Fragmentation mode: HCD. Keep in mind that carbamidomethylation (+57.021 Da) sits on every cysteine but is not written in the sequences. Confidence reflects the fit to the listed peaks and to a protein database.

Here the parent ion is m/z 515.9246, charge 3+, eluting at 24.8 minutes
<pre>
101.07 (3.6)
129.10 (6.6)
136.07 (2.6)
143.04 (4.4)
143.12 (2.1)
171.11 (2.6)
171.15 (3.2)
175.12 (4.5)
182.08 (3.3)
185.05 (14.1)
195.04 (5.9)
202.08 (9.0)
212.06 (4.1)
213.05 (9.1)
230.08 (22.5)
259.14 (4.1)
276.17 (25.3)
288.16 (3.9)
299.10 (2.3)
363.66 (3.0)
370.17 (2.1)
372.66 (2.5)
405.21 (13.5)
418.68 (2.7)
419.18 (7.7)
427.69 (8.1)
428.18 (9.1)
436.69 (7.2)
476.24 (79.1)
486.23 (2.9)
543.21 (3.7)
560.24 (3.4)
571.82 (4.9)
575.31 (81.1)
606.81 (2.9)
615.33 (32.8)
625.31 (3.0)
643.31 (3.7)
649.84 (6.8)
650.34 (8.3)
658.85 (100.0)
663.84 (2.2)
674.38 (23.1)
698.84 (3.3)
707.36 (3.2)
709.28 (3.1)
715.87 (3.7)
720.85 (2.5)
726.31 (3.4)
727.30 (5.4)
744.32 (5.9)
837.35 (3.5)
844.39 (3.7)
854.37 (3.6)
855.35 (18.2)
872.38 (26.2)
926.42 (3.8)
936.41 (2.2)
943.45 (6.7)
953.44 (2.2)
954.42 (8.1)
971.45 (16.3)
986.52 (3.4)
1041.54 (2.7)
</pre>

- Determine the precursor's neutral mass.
  1544.752 Da, from (m/z − 1.00728) × 3.

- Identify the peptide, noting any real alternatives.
  DNSSRPSQVVAETR
Probability: 99%
Lower-ranked matches: nothing close

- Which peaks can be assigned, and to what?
  Q immonium 101.07
int(VA-CO) 143.12
int(VA) 171.11
y1+ 175.12
a2+ 202.08
b2-H2O+ 212.06
b2-NH3+ 213.05
b2+ 230.08
y2-NH3+ 259.14
y2+ 276.17
y5++ 288.16
b3-H2O+ 299.10
b7-H2O++ 363.66
b7++ 372.66
y3+ 405.21
b8-H2O++ 427.69
b8-NH3++ 428.18
b8++ 436.69
y4+ 476.24
b9++ 486.23
b5-NH3+ 543.21
b5+ 560.24
y10++ 571.82
y5+ 575.31
y11++ 615.33
y12-H2O++ 649.84
y12-NH3++ 650.34
y12++ 658.85
y6+ 674.38
y13-NH3++ 707.36
y13++ 715.87
b7-H2O+ 726.31
b7-NH3+ 727.30
b7+ 744.32
a8+ 844.39
b8-H2O+ 854.37
b8-NH3+ 855.35
b8+ 872.38
a9+ 943.45
b9-H2O+ 953.44
b9-NH3+ 954.42
b9+ 971.45
y9+ 986.52

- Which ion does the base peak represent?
  Identity of m/z 658.85: y12++ - the last 12 residues (SSRPSQVVAETR), charge 2+.

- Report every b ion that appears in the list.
  b2, b5, b7, b8 and b9.

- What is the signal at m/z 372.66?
  The peak at m/z 372.66 is assigned to b7++, which represents the first 7 residues (DNSSRPS), charge 2+.

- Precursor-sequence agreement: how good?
  Calculated m/z 515.9254 implies an error of -1.5 ppm.